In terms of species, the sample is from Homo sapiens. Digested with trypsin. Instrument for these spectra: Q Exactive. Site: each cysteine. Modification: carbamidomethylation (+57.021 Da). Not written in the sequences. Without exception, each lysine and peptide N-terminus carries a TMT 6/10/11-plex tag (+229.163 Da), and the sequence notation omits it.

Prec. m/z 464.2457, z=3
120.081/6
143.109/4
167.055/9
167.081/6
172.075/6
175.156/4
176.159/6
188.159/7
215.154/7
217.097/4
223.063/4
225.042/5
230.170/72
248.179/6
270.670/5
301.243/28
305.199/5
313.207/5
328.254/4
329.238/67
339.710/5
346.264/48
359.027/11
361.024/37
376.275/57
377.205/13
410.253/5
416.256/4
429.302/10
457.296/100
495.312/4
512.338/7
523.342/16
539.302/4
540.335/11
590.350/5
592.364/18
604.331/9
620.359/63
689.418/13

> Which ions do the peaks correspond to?
457.296 (b2+); 230.170 (cleaved tag); 329.238 (b1+); 376.275 (y1+); 301.243 (a1+); 592.364 (y3-H3PO4+); 523.342 (y2+); 689.418 (y4-H3PO4+); 540.335 (b3-CH4SO+); 429.302 (a2+); 604.331 (b3+); 120.081 (Imm-F)

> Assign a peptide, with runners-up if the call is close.
  VQM(ox)PS(ph)FK, probability 0.99